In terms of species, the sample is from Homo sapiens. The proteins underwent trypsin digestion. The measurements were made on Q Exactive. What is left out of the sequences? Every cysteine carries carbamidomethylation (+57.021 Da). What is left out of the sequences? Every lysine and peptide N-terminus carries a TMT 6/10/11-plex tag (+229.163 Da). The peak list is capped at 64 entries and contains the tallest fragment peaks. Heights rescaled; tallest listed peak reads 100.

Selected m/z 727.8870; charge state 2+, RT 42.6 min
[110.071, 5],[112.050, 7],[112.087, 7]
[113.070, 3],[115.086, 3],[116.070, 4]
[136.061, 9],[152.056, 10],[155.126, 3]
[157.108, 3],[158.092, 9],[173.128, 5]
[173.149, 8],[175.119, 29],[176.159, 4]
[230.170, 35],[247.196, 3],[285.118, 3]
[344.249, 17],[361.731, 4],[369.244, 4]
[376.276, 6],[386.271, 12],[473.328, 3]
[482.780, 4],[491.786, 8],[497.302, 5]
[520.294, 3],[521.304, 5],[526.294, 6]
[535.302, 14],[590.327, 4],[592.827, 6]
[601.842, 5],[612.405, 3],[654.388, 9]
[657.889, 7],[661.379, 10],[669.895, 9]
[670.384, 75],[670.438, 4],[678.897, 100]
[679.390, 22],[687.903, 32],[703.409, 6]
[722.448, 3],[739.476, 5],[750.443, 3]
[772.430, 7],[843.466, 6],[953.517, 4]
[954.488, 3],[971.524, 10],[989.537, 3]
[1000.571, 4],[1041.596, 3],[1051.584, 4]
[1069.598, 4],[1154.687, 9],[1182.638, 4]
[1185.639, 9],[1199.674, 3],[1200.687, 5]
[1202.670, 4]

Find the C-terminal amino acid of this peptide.
Arginine [R].

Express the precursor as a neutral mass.
1453.759 Da, found by subtracting 1.00728 from the m/z and multiplying the difference by 2.

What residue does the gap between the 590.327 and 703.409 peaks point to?
Difference 113.082, in line with leucine or isoleucine (L/I) (residue mass 113.084).

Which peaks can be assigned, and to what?
- y1 +R, 175.119
- y5, 590.327
- y6 +L, 703.409
- b1 +R, 386.271
- y1-H2O, 157.108
- y1-NH3, 158.092
- y7-H3PO4, 772.430
- y8-H3PO4, 843.466
- y9-H3PO4, 971.524
- b2-NH3, 497.302
- b4-H3PO4, 654.388
- b7-H3PO4²⁺, 491.786
- b8-H3PO4, 1069.598
- b8-H3PO4²⁺, 535.302
- precursor-H3PO4²⁺, 678.897
- Imm-R-NH3, 112.087
- whole tag, 230.170

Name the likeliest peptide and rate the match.
RQAS(+79.97)LSQSIR - 95%

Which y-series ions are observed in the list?
y1, y5 and y6.

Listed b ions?
b1.

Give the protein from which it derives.
Inactive rhomboid protein 2 (RHBDF2, Q6PJF5), residues 110 to 119.